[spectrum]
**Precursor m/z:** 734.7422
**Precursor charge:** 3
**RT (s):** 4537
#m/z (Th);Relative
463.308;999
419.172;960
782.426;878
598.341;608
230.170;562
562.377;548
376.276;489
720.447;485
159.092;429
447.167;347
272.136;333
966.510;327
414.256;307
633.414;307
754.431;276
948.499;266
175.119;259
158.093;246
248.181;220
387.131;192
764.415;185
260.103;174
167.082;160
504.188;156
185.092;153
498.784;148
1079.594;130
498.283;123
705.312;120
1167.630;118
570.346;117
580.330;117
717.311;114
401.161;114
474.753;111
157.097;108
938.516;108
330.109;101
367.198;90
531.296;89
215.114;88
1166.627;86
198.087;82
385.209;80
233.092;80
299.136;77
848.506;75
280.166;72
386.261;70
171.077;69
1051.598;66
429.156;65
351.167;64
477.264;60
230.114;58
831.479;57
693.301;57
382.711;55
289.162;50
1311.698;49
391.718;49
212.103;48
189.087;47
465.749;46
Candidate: (tmt)-PSPSPSPSLSSTQSAVSK(tmt) 0.99
Calculated mass: 2201.1945 Da
Precursor mass error: +4.6 ppm
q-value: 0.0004
Source protein: NADH dehydrogenase [ubiquinone] iron-sulfur protein 7, mitochondrial (Ndufs7, Q9DC70)
Protein positions: 36-53
Species: Mus musculus
Neutral mass: 2201.205 Da
Order taken from the database: P1-S2, P3-S4, P5-S6, P7-S8, S11-T12
Peak assignments: 376.276 = y1 | 463.308 = y2 | 562.377 = y3 | 633.414 = y4 | 720.447 = y5 | 848.506 = y6 | 414.256 = b2 | 598.341 = b4 | 782.426 = b6 | 966.510 = b8 | 1079.594 = b9 | 1166.627 = b10 | 831.479 = y6-NH3 | 580.330 = b4-H2O | 764.415 = b6-H2O | 948.499 = b8-H2O | 386.261 = a2 | 570.346 = a4 | 754.431 = a6 | 938.516 = a8 | 1051.598 = a9 | 157.097 = internal SP-CO | 167.082 = internal SP-H2O | 171.077 = internal ST-H2O | 185.092 = internal SP | 189.087 = internal ST | 212.103 = internal TQ-H2O | 230.114 = internal TQ | 385.209 = internal SPSL | 230.170 = whole tag | 1167.630 = b10 13C

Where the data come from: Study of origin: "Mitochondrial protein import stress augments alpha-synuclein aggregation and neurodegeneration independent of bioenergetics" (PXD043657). Source organism: Mus musculus. Conditions of this sample: material: spinal cord, Triton X-100 insoluble fraction; extract: 0.5% Triton X-100 insoluble fraction. The protease here was trypsin. The instrument was Orbitrap Fusion Lumos.